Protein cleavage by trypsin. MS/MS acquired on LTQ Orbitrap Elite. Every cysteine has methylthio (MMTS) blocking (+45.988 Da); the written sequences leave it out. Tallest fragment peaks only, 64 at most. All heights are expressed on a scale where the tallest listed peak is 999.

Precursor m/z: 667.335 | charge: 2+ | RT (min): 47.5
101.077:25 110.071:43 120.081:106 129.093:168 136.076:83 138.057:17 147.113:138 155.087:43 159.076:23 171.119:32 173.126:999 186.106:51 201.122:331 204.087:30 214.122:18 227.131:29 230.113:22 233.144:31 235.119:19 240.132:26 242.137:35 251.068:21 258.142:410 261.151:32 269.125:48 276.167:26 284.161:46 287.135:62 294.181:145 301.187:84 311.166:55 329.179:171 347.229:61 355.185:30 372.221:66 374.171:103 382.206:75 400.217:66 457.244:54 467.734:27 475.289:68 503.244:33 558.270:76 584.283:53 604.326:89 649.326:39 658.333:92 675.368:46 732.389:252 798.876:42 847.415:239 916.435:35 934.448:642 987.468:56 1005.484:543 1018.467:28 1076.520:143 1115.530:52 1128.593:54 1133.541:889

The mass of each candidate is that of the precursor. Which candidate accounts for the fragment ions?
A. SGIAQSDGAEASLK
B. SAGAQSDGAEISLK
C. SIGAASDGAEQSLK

C: SIGAASDGAEQSLK.

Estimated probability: 0.99
What each peak is:
- 147.113: y1
- 159.076: AS internal
- 173.126: a2
- 201.122: b2
- 230.113: AAS internal
- 240.132: b3-H2O
- 258.142: b3
- 287.135: GAAS internal
- 301.187: a4
- 311.166: b4-H2O
- 329.179: b4
- 347.229: y3
- 372.221: a5
- 382.206: b5-H2O
- 400.217: b5
- 467.734: y9++
- 475.289: y4
- 503.244: y10++
- 558.270: y12-H2O++
- 604.326: y5
- 658.333: p-H2O++
- 675.368: y6
- 732.389: y7
- 847.415: y8
- 916.435: y9-H2O
- 934.448: y9
- 987.468: y10-H2O
- 1005.484: y10
- 1076.520: y11
- 1115.530: y12-H2O
- 1133.541: y12